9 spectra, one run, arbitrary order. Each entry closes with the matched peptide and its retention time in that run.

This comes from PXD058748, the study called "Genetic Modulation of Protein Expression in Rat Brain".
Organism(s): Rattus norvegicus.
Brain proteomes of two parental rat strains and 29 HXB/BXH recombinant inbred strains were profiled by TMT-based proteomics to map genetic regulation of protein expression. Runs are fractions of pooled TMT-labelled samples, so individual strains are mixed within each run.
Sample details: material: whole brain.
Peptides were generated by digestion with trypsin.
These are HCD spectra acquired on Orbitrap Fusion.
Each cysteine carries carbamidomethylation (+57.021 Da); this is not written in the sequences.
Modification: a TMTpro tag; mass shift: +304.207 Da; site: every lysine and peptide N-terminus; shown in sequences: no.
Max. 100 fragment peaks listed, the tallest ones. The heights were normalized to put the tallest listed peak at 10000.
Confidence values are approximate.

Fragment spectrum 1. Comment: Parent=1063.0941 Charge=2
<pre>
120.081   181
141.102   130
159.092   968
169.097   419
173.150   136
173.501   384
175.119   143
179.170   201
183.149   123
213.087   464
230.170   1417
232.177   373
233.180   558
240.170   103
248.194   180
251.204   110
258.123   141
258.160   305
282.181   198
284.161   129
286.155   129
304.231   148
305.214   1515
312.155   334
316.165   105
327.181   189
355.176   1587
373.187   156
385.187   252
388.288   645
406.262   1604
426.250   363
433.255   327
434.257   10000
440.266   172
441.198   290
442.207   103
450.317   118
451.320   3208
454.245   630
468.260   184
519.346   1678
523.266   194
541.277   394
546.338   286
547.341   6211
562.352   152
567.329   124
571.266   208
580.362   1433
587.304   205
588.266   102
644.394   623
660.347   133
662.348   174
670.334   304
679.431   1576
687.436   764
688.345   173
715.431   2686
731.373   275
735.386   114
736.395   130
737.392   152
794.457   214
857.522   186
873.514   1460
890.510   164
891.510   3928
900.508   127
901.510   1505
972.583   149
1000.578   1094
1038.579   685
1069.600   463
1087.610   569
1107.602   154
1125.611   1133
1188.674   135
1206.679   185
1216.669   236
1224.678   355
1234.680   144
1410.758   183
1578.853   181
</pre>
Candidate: ELPAWVSFPDVEK - confident
Peak assignments: Imm-F 120.08, internal PA-CO 141.10, Imm-W 159.09, internal PA 169.10, internal PD 213.09, internal AW 258.12, internal WV-CO 258.16, internal LPA 282.18, internal WV 286.16, whole tag 305.21, internal PDV 312.16, internal PAW 355.18, internal WVS 373.19, a1+ 406.26, b1+ 434.26, internal PDVE 441.20, y1+ 451.32, internal PAWV 454.25, internal LPAW 468.26, a2+ 519.35, internal PAWVS 541.28, b2+ 547.34, y2-H2O+ 562.35, y2+ 580.36, b3+ 644.39, y3+ 679.43, a4+ 687.44, internal PAWVSF 688.35, b4+ 715.43, y4+ 794.46, a5+ 873.51, y5+ 891.51, b5+ 901.51, a6+ 972.58, b6+ 1000.58, y6+ 1038.58, b7-H2O+ 1069.60, b7+ 1087.61, y7-H2O+ 1107.60, y7+ 1125.61, y8-H2O+ 1206.68, b8-H2O+ 1216.67, y8+ 1224.68, b8+ 1234.68, y9+ 1410.76, y11+ 1578.85
Recorded at 91.2 min

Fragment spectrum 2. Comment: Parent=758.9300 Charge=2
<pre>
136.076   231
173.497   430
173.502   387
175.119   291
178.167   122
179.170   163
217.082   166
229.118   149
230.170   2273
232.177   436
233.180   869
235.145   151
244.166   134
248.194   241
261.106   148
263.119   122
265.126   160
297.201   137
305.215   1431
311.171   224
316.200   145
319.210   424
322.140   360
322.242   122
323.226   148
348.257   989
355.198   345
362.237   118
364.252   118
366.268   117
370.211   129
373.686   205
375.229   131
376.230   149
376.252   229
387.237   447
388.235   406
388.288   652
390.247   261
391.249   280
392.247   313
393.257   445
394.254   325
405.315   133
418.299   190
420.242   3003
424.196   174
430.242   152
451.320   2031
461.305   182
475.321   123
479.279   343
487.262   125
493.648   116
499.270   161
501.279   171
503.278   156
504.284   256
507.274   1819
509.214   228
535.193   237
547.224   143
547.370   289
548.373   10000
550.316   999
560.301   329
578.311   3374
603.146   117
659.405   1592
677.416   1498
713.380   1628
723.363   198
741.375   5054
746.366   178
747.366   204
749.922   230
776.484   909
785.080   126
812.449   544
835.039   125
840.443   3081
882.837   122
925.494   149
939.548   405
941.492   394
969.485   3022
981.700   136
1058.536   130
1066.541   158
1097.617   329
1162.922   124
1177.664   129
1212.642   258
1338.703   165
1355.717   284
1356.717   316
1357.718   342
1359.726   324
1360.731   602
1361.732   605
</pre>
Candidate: DSAYVEPK - confident
Peak assignments: Imm-Y 136.08, internal VE 229.12, whole tag 305.22, internal SAY 322.14, a1+ 392.25, b1+ 420.24, y1+ 451.32, a2+ 479.28, b2+ 507.27, y2+ 548.37, a3+ 550.32, b3-H2O+ 560.30, b3+ 578.31, y3-H2O+ 659.41, y3+ 677.42, a4+ 713.38, b4-H2O+ 723.36, b4+ 741.38, prec-H2O++ 749.92, y4+ 776.48, a5+ 812.45, b5+ 840.44, y5+ 939.55, a6+ 941.49, b6+ 969.49, b7+ 1066.54, y7+ 1097.62
Recorded at 27.6 min

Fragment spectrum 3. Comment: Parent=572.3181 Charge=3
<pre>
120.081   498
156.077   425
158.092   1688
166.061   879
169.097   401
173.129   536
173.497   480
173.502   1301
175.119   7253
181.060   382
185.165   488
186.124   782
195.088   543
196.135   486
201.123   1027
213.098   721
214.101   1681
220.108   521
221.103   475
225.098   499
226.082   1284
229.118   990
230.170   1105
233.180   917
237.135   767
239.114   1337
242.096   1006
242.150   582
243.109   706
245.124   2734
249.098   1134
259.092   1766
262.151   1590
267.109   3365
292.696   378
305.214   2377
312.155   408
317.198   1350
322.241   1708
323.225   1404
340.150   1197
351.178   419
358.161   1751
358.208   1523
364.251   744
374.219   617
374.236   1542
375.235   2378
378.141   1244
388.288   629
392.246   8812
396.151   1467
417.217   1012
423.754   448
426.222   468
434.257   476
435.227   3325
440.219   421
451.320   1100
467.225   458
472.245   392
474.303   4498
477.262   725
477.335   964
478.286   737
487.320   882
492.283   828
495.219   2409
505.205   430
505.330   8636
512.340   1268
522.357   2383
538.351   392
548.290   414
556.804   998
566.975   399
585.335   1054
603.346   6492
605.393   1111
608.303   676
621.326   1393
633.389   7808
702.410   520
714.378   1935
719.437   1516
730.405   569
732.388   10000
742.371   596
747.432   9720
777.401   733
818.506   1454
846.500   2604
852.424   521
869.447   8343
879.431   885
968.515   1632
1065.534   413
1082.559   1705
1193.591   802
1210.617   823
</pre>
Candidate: SLQNVHEEVISR - confident
Peak assignments: y1-NH3+ 158.09, internal IS-CO 173.13, y1+ 175.12, internal IS 201.12, internal EV 229.12, internal VH 237.14, internal HE-CO 239.11, internal LQ 242.15, internal QN 243.11, y2-NH3+ 245.12, internal HE-H2O 249.10, internal EE 259.09, y2+ 262.15, internal HE 267.11, whole tag 305.21, internal EEV-H2O 340.15, internal NVH 351.18, internal EEV 358.16, y3-NH3+ 358.21, a1+ 364.25, y3+ 375.24, internal HEE-H2O 378.14, b1+ 392.25, internal HEE 396.15, y7-H2O++ 426.22, y7++ 435.23, y4+ 474.30, a2+ 477.34, b2-H2O+ 487.32, b6++ 492.28, internal VHEE 495.22, b2+ 505.33, b7-NH3++ 548.29, b7++ 556.80, y5-H2O+ 585.34, y5+ 603.35, a3+ 605.39, b8++ 621.33, b3+ 633.39, y6-H2O+ 714.38, a4+ 719.44, b4-NH3+ 730.41, y6+ 732.39, b4+ 747.43, a5+ 818.51, b5+ 846.50, y7-NH3+ 852.42, y7+ 869.45, y8+ 968.52, y9-NH3+ 1065.53, y9+ 1082.56, y10-NH3+ 1193.59, y10+ 1210.62
Recorded at 28.0 min

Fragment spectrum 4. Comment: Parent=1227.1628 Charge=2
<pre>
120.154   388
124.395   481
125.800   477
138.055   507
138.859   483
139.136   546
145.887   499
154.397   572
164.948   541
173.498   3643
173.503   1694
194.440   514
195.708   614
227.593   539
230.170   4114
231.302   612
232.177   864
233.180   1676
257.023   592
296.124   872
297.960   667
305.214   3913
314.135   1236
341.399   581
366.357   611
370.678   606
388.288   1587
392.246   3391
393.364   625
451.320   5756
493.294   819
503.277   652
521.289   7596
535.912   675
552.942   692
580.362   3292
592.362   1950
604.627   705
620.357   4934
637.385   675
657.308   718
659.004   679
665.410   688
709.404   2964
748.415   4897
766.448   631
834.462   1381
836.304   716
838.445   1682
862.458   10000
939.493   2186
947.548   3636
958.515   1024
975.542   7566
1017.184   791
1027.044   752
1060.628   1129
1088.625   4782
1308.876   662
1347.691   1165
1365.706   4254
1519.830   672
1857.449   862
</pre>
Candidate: SEVQNLLPDTITEEEK - confident
Peak assignments: internal PDT-H2O 296.12, whole tag 305.21, internal PDT 314.14, b1+ 392.25, y1+ 451.32, a2+ 493.29, b2-H2O+ 503.28, b2+ 521.29, y2+ 580.36, a3+ 592.36, b3+ 620.36, internal PDTITE 657.31, y3+ 709.40, b4+ 748.42, a5+ 834.46, y4+ 838.45, b5+ 862.46, y5+ 939.49, a6+ 947.55, b6-NH3+ 958.52, b6+ 975.54, a7+ 1060.63, b7+ 1088.63, y9-H2O+ 1347.69, y9+ 1365.71
Recorded at 71.3 min

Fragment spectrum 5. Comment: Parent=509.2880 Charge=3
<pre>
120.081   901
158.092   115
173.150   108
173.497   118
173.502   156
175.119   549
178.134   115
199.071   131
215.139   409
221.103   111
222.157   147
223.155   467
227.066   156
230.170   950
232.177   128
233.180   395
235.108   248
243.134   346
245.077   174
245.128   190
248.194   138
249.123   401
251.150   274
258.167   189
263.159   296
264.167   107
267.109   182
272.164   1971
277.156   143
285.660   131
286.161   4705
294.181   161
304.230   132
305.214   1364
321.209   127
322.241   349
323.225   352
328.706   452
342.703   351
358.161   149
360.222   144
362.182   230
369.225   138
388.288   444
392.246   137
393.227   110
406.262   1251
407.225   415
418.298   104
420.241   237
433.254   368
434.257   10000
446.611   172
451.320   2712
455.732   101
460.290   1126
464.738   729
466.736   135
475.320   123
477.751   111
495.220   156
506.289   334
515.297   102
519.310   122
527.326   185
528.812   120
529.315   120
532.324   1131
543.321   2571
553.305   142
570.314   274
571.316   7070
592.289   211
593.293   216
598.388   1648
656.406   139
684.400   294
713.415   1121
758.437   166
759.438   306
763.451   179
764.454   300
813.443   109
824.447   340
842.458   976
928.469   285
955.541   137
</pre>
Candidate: EHIEDFK - confident
Peak assignments: Imm-F 120.08, internal IE-CO 215.14, internal HI-CO 223.16, internal ED-H2O 227.07, internal IE 243.13, internal ED 245.08, internal HI 251.15, b2-H2O++ 277.16, b2++ 286.16, whole tag 305.21, b3++ 342.70, internal IED 358.16, a1+ 406.26, b4++ 407.23, b1+ 434.26, y1+ 451.32, b5-H2O++ 455.73, b5++ 464.74, internal HIED 495.22, a2+ 543.32, b2-H2O+ 553.31, b2+ 571.32, y2+ 598.39, a3+ 656.41, b3+ 684.40, y3+ 713.42, b4+ 813.44, y4-H2O+ 824.45, y4+ 842.46, b5+ 928.47, y5+ 955.54
Recorded at 31.5 min

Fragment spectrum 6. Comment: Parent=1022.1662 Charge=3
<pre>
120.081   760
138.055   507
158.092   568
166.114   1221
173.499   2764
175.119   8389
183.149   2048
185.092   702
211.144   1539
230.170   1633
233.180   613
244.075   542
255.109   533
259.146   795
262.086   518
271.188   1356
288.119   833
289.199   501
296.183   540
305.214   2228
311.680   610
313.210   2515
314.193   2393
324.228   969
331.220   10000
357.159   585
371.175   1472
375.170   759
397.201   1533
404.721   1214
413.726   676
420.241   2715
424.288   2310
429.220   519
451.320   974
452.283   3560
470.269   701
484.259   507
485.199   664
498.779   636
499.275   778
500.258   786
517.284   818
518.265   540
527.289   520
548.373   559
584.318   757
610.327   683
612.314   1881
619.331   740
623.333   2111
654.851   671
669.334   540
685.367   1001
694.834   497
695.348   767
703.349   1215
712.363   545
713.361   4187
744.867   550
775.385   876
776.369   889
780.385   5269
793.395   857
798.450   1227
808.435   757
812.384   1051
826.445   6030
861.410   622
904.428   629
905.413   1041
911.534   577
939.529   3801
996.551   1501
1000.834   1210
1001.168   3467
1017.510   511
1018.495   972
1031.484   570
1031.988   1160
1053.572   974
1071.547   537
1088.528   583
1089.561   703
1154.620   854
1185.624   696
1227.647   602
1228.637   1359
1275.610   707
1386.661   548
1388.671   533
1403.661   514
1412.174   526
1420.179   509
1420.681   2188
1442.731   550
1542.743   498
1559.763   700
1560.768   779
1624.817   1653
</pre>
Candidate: FCTLLGGTTADAM(ox)CPILEFEADRR - confident
Peak assignments: Imm-F 120.08, y1-NH3+ 158.09, y2++ 166.11, y1+ 175.12, internal PI-CO 183.15, internal PI 211.14, internal CT-H2O 244.08, y4++ 259.15, internal CT 262.09, internal TAD 288.12, whole tag 305.21, y2-H2O+ 313.21, y2-NH3+ 314.19, internal PIL 324.23, y2+ 331.22, internal CTL-H2O 357.16, internal CPI 371.18, internal CTL 375.17, y6++ 397.20, a1+ 424.29, y3-NH3+ 429.22, b1+ 452.28, internal CPIL 484.26, y4-H2O+ 499.28, y4-NH3+ 500.26, y4+ 517.28, y8++ 518.27, a2+ 584.32, b2+ 612.31, y10++ 623.33, a3+ 685.37, y11-NH3++ 694.83, b3-H2O+ 695.35, y11++ 703.35, b3+ 713.36, y6-H2O+ 775.39, y6-NH3+ 776.37, y13-CH4SO++ 780.39, y6+ 793.40, a4+ 798.45, b4-H2O+ 808.44, y13++ 812.38, b4+ 826.45, y7-H2O+ 904.43, y15++ 905.41, a5+ 911.53, b5+ 939.53, b6+ 996.55, prec-CH4SO+++ 1000.83, prec-CH4SO+++ isotope 1001.17, y8-H2O+ 1017.51, y8-NH3+ 1018.50, b7+ 1053.57, b8+ 1154.62, y10-H2O+ 1227.65, y10-NH3+ 1228.64, y11-NH3+ 1388.67, y13-CH4SO+ 1559.76, y13-CH4SO+ isotope 1560.77
Recorded at 90.0 min

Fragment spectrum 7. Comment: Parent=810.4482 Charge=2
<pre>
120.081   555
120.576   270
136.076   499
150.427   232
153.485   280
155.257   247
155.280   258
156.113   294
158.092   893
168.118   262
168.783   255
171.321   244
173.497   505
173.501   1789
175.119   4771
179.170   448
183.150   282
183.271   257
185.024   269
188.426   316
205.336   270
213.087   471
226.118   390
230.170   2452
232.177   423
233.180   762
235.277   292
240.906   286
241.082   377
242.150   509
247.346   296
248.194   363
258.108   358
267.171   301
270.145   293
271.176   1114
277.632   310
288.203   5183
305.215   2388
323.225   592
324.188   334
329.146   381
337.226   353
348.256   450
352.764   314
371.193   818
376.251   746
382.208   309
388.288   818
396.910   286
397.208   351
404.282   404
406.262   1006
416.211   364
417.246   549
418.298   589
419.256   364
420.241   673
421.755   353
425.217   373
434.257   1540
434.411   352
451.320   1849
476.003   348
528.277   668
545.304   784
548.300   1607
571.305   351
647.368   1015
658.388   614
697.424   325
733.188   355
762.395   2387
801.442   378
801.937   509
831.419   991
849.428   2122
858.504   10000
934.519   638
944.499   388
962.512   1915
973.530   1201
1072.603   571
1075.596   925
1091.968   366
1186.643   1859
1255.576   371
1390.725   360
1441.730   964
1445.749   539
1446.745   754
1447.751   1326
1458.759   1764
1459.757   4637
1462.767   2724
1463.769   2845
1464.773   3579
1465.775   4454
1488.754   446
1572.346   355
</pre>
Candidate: ENVDSLIQELR - confident
Peak assignments: y1-NH3+ 158.09, y1+ 175.12, internal IQ 242.15, internal QE 258.11, y2-NH3+ 271.18, y2+ 288.20, whole tag 305.22, internal NVD 329.15, internal IQE 371.19, a1+ 406.26, y3+ 417.25, b1+ 434.26, y4-NH3+ 528.28, y4+ 545.30, b2+ 548.30, b3+ 647.37, y5+ 658.39, b4+ 762.40, prec-H2O++ 801.44, prec-NH3++ 801.94, b5-H2O+ 831.42, b5+ 849.43, y7+ 858.50, a6+ 934.52, b6-H2O+ 944.50, b6+ 962.51, y8+ 973.53, y9+ 1072.60, b7+ 1075.60, y10+ 1186.64
Recorded at 76.6 min

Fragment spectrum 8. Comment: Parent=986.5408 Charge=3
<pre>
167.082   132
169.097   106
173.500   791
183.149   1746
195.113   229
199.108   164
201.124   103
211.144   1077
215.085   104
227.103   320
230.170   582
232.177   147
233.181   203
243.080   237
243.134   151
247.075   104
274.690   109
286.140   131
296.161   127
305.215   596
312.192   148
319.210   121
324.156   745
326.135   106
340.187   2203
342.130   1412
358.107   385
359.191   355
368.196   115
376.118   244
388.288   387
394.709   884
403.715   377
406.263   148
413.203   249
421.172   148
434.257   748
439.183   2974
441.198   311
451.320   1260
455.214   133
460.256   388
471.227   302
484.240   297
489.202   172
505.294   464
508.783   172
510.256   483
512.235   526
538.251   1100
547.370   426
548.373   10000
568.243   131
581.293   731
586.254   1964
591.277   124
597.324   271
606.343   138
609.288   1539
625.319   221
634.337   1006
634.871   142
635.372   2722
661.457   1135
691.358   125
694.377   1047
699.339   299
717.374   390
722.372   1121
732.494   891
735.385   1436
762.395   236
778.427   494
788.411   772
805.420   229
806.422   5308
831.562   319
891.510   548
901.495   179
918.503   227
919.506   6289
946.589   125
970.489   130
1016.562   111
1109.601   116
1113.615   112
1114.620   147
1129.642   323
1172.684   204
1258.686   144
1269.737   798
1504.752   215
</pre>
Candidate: EAETALPIEMDLAPPEDVALPK - confident
Peak assignments: internal AP 169.10, internal LP-CO 183.15, internal PP 195.11, internal PE-CO 199.11, internal LP 211.14, internal PE 227.10, internal IE 243.13, internal MD 247.08, y2++ 274.69, internal DVA 286.14, whole tag 305.22, internal PPE 324.16, internal PIE 340.19, internal PED 342.13, internal EMD-H2O 358.11, internal EMD 376.12, a1+ 406.26, b1+ 434.26, internal PPED 439.18, internal PEDV 441.20, y1+ 451.32, internal PIEM 471.23, internal IEMD 489.20, b2+ 505.29, internal PEDVA 512.24, internal PPEDV 538.25, y2+ 548.37, internal PIEMD 586.25, a3+ 606.34, internal PPEDVA 609.29, internal PEDVAL 625.32, b3+ 634.34, y9++ 635.37, y3+ 661.46, internal PIEMDL 699.34, b4-H2O+ 717.37, y4+ 732.49, b4+ 735.39, a5+ 778.43, b5-H2O+ 788.41, b5+ 806.42, y5+ 831.56, a6+ 891.51, b6-H2O+ 901.50, b6+ 919.51, y6+ 946.59, b7+ 1016.56, b8+ 1129.64, y8+ 1172.68, b9+ 1258.69, y9+ 1269.74, b11+ 1504.75
Recorded at 92.8 min

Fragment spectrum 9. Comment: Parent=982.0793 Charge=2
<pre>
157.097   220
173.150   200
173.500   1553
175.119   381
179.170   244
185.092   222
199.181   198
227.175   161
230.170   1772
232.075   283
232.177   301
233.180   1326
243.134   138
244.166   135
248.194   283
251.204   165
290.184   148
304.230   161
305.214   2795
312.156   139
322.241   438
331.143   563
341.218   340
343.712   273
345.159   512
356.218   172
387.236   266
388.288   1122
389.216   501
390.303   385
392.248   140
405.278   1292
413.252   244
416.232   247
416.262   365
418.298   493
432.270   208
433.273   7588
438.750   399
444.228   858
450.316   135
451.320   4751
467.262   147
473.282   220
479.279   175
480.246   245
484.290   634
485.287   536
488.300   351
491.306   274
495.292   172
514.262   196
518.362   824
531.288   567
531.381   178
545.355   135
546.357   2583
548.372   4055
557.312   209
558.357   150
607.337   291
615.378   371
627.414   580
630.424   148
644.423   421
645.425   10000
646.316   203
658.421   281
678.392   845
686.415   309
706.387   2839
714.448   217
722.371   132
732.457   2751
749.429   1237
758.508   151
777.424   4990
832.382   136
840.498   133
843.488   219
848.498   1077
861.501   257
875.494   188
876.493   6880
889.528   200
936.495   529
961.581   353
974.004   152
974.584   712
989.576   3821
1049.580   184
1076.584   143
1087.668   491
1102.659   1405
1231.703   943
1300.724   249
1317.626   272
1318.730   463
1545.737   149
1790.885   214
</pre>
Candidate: QICAVILESPPK - confident
Peak assignments: internal SP-CO 157.10, internal SP 185.09, internal IL-CO 199.18, internal IL 227.18, internal CA 232.08, internal LE 243.13, whole tag 305.21, internal CAV 331.14, internal ICA 345.16, internal ILE 356.22, a1+ 405.28, b1+ 433.27, internal ICAV 444.23, y1+ 451.32, y6-NH3++ 479.28, a2+ 518.36, b2+ 546.36, y2+ 548.37, y3-H2O+ 627.41, y3+ 645.43, a3+ 678.39, b3+ 706.39, y4-H2O+ 714.45, y4+ 732.46, a4+ 749.43, b4+ 777.42, y5-H2O+ 843.49, a5+ 848.50, y5+ 861.50, b5+ 876.49, a6+ 961.58, y6+ 974.58, b6+ 989.58, y7+ 1087.67, b7+ 1102.66, b8+ 1231.70, b9-H2O+ 1300.72, b9+ 1318.73
Recorded at 68.9 min